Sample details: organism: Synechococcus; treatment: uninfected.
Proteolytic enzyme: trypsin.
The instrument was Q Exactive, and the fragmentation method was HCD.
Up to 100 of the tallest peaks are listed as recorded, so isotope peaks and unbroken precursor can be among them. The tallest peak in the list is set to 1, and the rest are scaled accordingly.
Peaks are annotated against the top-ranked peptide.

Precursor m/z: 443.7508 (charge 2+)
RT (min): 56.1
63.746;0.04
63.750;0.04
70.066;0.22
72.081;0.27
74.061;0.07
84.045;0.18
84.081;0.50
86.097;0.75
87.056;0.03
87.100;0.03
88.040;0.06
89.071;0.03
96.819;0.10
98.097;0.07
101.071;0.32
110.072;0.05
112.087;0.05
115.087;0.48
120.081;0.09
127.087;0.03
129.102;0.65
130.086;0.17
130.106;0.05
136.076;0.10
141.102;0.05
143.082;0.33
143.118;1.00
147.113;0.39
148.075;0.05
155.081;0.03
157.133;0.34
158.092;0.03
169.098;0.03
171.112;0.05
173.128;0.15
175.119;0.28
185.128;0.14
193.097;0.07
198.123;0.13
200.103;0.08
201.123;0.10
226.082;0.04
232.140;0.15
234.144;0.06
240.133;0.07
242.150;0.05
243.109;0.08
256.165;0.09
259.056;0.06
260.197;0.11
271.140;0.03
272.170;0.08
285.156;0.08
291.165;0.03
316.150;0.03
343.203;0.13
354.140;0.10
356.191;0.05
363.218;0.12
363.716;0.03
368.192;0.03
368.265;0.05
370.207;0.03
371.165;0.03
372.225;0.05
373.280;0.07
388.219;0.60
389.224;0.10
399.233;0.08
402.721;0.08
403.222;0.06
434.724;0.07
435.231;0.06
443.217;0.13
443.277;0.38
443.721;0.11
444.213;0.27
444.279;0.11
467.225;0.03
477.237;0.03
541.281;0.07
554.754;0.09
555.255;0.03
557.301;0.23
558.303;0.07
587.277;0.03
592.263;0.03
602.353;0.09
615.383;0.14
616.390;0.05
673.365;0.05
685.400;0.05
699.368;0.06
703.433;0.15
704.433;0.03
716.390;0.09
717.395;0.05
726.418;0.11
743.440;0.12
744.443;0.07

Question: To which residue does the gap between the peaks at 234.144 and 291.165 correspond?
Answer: Between the peaks lies a gap of 57.021, matching glycine (G), for which the residue mass is 57.021.

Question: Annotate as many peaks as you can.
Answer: 147.11 y(1), 234.14 y(2), 291.17 y(3), 388.22 y(4), 602.35 y(6), 716.39 y(7), 171.11 b(1), 285.16 b(2), 129.10 y(1)-H2O, 130.09 y(1)-NH3, 370.21 y(4)-H2O, 242.15 y(5)-H2O^2, 699.37 y(7)-NH3, 368.19 b(3)-H2O, 143.12 a(1), 435.23 parent-NH3^2, 70.07 imm P, 74.06 imm T, 84.08 imm K-NH3, 86.10 imm L/I, 87.06 imm N, 87.10 imm L/I isotope, 130.11 y(1)-H2O isotope, 389.22 y(4) isotope, 717.40 y(7) isotope

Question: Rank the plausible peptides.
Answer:
* [Carbamidomethyl]-LNTIPGSK: 90%

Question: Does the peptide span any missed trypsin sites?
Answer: Zero.